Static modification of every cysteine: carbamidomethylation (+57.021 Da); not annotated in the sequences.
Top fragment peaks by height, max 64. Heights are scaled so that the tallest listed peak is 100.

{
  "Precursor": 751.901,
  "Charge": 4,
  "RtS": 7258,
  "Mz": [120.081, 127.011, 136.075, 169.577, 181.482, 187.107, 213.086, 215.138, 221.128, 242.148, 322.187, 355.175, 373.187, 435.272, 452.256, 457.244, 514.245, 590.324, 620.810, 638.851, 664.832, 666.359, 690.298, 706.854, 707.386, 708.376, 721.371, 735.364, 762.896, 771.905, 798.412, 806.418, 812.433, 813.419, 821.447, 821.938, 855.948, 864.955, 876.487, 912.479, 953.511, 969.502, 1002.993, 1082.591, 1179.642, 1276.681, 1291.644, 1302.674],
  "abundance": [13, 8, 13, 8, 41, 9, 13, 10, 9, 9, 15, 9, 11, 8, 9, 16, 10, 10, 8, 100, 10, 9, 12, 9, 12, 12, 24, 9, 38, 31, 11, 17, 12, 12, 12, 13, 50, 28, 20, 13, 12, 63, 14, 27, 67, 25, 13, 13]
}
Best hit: IAHLQDKFPDYLTVSPPIGDLQVFYK - 99%
Modified residues: none
Molecular formula: C143H214N32O39
Cleavages seen: 13 of 25
Precursor neutral mass: 3003.575 Da
Cleavage: one end was not made by the enzyme
Order not shown by the fragments: I1-H3, Q5-F8, P9-Y11, D20-V23, F24-K26
Identified fragments: immonium F (120.081), immonium Y (136.075), int(VS) (187.107), int(PD) (213.086), int(LT) (215.138), int(LQ) (242.148), b3 (322.187), b4 (435.272), y3 (457.244), y10++ (590.324), y11++ (638.851), b11++ (664.832), b12++ (721.371), b13-H2O++ (762.896), b13++ (771.905), b14-H2O++ (812.433), b14++ (821.447), b15-H2O++ (855.948), b15++ (864.955), y7 (912.479), b8 (953.511), y8 (969.502), y9 (1082.591), y10 (1179.642), y11 (1276.681)

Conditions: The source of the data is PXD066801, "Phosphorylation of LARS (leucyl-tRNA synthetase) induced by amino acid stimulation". The specimen is from Homo sapiens. Sample details: strain: HEK293T; material: cells; genotype: overexpression of FLAG-tagged LARS; extract: anti-FLAG affinity purification, in-gel digest of LARS band. Proteins were subjected to digestion with trypsin. Mass spectrometer used: Orbitrap Eclipse.